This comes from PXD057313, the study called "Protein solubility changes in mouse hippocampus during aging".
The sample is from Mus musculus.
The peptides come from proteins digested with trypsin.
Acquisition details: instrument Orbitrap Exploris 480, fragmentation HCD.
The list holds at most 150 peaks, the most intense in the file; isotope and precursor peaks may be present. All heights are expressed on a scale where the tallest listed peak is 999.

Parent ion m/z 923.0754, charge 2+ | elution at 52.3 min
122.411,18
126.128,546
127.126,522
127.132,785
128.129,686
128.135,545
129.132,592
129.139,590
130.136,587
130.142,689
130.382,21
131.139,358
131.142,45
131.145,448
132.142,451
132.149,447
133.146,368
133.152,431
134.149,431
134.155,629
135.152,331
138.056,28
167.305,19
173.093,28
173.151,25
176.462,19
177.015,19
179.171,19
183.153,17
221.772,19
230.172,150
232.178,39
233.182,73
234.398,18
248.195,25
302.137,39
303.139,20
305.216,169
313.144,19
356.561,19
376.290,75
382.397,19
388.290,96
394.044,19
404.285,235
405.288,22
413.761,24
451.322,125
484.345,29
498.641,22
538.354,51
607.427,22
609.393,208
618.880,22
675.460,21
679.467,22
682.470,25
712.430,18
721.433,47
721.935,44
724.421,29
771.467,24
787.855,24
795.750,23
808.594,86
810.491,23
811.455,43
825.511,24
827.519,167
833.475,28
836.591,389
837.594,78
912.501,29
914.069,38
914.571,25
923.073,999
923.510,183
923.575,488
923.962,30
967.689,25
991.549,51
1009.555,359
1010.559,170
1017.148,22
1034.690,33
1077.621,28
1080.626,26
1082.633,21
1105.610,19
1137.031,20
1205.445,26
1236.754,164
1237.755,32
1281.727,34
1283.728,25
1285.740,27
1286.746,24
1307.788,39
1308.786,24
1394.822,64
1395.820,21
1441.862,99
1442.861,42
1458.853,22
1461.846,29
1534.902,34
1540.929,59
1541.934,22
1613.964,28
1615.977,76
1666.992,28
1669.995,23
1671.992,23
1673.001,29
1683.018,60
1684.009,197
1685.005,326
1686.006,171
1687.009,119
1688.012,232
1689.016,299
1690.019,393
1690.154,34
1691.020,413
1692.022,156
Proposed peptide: (tmtpro)-VK(tmtpro)PTSDASK(tmtpro) (0.99)
Calculated monoisotopic mass: 1844.1189 Da | Intensity explained: 75% | Cleavages seen: 8 of 8 | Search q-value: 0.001 | Species: Mus musculus | Observed mass: 1844.136 Da | Residues the ladder does not order: none
Peak assignments: 451.32 [y1], 538.35 [y2], 609.39 [y3], 724.42 [y4], 811.46 [y5], 912.50 [y6], 1009.56 [y7], 1441.86 [y8], 721.43 [y8++], 404.29 [b1], 836.59 [b2], 1034.69 [b4], 1236.75 [b6], 618.88 [b6++], 1307.79 [b7], 1394.82 [b8], 991.55 [y7-H2O], 712.43 [y8-H2O++], 376.29 [a1], 808.59 [a2], 914.07 [p-H2O++], 923.07 [p++], 305.22 [tag ion], 126.13 [tag reporter], 127.13 [tag reporter], 127.13 [tag reporter], 128.13 [tag reporter], 128.14 [tag reporter], 129.13 [tag reporter], 129.14 [tag reporter], 130.14 [tag reporter], 130.14 [tag reporter], 131.14 [tag reporter], 131.14 [tag reporter], 131.15 [tag reporter], 132.14 [tag reporter], 132.15 [tag reporter], 133.15 [tag reporter], 133.15 [tag reporter], 134.15 [tag reporter], 134.16 [tag reporter], 135.15 [tag reporter], 405.29 [b1 M+1], 721.94 [y8++ M+1], 837.59 [b2 M+1], 914.57 [p-H2O++ M+1], 923.58 [p++ M+1], 1010.56 [y7 M+1], 1237.76 [b6 M+1], 1308.79 [b7 M+1], 1395.82 [b8 M+1], 1442.86 [y8 M+1]